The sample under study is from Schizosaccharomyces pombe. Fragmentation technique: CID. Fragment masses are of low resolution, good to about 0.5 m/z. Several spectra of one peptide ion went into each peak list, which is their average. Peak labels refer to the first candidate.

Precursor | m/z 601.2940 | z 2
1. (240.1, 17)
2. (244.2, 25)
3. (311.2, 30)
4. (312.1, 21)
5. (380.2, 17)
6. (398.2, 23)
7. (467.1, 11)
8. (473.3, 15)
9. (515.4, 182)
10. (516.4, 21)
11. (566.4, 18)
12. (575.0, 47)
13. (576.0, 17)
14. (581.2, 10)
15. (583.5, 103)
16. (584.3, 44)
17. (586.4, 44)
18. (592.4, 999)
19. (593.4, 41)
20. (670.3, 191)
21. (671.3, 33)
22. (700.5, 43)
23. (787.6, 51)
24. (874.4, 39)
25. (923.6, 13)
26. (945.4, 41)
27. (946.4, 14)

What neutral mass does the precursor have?
1200.573 Da, which is the difference m/z − 1.00728 multiplied by 2.

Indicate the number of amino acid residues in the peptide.
12 amino acid residues.

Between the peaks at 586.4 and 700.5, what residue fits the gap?
It works out to 114.1, which fits asparagine (N) (residue mass 114.0).

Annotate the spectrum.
{"y2": 244.2, "b3-NH3": 311.2, "b4-NH3": 398.2, "y5": 515.4, "y5 isotope": 516.4, "y6": 586.4, "prec-H2O++": 592.4, "b7-NH3": 670.3, "b7-NH3 isotope": 671.3, "y7": 700.5, "y8": 787.6, "y9": 874.4, "y10": 945.4, "y10 isotope": 946.4}

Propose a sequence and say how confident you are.
1) QQASSNAPSSPK: very high

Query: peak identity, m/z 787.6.
At m/z 787.6 the ion is y8, which denotes the last 8 residues (SNAPSSPK), charge 1+.